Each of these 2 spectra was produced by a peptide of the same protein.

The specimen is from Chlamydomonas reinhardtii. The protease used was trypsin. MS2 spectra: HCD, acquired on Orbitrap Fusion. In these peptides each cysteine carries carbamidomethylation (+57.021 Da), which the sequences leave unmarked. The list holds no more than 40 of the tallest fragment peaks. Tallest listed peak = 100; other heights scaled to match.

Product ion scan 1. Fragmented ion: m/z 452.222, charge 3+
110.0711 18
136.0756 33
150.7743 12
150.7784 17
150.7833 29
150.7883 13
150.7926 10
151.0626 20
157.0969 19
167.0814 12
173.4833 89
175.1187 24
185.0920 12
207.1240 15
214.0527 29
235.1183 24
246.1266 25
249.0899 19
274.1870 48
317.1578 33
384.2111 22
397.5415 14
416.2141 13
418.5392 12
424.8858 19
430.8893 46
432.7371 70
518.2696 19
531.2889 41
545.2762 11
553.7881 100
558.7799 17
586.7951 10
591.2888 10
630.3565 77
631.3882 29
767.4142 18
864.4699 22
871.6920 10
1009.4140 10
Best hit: TM(ox)AGNPHVQEVR
Estimated confidence: 0.99
Other candidates: none close
Ions assigned: immonium H (110.0711) | y1 (175.1187) | b2-CH4SO (185.0920) | internal-PH-CO (207.1240) | internal-PH (235.1183) | b2 (249.0899) | y2 (274.1870) | y6^2+ (384.2111) | y11^3+ (418.5392) | parent-CH4SO^3+ (430.8893) | y7^2+ (432.7371) | y9^2+ (518.2696) | y4 (531.2889) | y10-NH3^2+ (545.2762) | y10^2+ (553.7881) | internal-PHVQE (591.2888) | y5 (630.3565) | y6 (767.4142) | y7 (864.4699)

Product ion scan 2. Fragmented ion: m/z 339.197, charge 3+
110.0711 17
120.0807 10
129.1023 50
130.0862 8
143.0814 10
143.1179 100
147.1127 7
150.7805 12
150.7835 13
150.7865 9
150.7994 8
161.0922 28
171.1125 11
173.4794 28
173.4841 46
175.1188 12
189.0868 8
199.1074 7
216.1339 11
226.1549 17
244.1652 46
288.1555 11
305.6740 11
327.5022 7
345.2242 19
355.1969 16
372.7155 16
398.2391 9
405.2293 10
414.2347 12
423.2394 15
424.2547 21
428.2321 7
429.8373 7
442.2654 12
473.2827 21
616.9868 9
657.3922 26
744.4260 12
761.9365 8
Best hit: GLTSSKPTPK
Estimated confidence: 0.99
Other candidates: none close
Ions assigned: y1-H2O (129.1023) | y1-NH3 (130.0862) | a2 (143.1179) | y1 (147.1127) | internal-TS-CO (161.0922) | b2 (171.1125) | internal-TS (189.0868) | internal-PT (199.1074) | internal-SK (216.1339) | y2-H2O (226.1549) | y2 (244.1652) | y7^2+ (372.7155) | y8-H2O^2+ (414.2347) | y8^2+ (423.2394) | y4-H2O (424.2547) | y4 (442.2654) | y6 (657.3922) | y7 (744.4260)

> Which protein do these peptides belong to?
acetylornithine transaminase (ARG9, A8J933).

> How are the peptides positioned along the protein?
GLTSSKPTPK (40-49), TMAGNPHVQEVR (382-393).

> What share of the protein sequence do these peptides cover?
22 of 460 residues, which is 5%.